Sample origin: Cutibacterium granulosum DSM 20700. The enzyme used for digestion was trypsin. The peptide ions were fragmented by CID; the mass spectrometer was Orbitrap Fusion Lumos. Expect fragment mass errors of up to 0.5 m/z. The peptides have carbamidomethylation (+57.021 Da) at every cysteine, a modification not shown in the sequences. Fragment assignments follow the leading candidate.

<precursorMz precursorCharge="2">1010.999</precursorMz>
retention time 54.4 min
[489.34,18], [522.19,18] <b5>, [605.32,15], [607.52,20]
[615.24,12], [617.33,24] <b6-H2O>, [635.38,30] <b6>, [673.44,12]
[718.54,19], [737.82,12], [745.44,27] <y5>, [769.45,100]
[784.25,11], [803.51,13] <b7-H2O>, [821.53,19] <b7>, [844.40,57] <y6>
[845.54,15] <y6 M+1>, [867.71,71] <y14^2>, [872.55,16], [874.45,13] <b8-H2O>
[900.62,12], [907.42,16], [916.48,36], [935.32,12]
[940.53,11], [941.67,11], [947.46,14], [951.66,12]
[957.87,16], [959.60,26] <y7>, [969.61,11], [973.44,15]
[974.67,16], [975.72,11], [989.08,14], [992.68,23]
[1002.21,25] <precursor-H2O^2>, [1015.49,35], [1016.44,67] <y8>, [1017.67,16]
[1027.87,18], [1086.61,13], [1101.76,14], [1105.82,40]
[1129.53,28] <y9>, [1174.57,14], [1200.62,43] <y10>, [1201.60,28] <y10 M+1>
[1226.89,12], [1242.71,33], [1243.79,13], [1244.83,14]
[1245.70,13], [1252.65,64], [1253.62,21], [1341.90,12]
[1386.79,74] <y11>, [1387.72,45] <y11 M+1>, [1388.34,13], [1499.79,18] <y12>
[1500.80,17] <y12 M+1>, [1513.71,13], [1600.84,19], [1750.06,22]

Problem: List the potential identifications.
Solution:
1) TSVPHIWALGDVCSHWR	99%